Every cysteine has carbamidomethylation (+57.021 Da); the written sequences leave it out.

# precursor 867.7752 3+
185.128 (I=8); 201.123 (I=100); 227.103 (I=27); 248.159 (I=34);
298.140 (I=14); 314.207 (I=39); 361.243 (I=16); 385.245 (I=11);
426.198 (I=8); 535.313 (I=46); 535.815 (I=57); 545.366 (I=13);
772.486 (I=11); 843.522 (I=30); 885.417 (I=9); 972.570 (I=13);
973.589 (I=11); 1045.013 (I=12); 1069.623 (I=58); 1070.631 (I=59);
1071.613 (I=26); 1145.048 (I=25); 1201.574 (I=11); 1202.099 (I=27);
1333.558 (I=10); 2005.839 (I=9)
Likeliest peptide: SILAEYGVHDSDTGSPEAQVALLTK
Match probability: 0.90
Molecular formula: C113H181N29O41; Share of listed intensity explained: 79%; Cleavages seen: 10 of 24; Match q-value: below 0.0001; Species: Amycolatopsis mediterranei; Residues whose order the peaks leave open: S1-I2, E5-S15, Q19-V20, A21-L22, T24-K25
Annotated peaks:
mz,ion
248.16,y2 +TK
361.24,y3 +L
545.37,y5 +AL
772.49,y7 +QV
843.52,y8 +A
972.57,y9 +E
1069.62,y10 +P
535.31,y10^2
201.12,b2 +SI
314.21,b3 +L
385.25,b4 +A
185.13,LA internal
227.10,PE internal
298.14,PEA internal
426.20,PEAQ internal
535.82,y10^2 M+1
1070.63,y10 M+1

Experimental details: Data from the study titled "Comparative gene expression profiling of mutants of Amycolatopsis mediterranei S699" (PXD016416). This one is from Amycolatopsis mediterranei S699. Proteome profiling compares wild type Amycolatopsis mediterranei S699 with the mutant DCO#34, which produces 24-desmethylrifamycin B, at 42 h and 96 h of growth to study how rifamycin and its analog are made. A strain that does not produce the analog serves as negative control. Recorded for this sample: material: cells. The proteins had been digested by trypsin. Mass spectrometer used: Q Exactive.